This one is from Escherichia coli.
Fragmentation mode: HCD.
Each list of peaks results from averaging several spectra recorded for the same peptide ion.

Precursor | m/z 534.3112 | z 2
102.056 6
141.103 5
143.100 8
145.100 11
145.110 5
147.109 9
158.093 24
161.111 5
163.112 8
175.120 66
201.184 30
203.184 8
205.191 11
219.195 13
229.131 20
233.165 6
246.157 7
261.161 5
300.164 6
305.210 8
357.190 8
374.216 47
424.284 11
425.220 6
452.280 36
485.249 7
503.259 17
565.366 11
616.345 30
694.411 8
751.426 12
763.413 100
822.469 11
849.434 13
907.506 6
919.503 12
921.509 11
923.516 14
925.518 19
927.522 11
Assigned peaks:
m/z 175.120: y1
m/z 374.216: y4
m/z 452.280: b1
m/z 616.345: y6
m/z 158.093: y1-NH3
m/z 229.131: y2-NH3
m/z 503.259: y5
m/z 751.426: b4
m/z 565.366: b2
m/z 822.469: b5
m/z 424.284: a1
m/z 357.190: y4-NH3
m/z 694.411: b3
m/z 305.210: tag ion
m/z 485.249: y5-H2O
m/z 246.157: y2
m/z 300.164: y3-NH3
m/z 102.056: immonium E
Proposed sequence: [iTRAQ8plex]-FLEGAAR
ID confidence: 99%
Formula: C41[13C]7H78N13[15N]O13
Calculated monoisotopic mass: 1066.6078 Da
Explained intensity: 51%
Cleavages seen: 6 of 6
Species: Escherichia coli
Residues the ladder does not order: none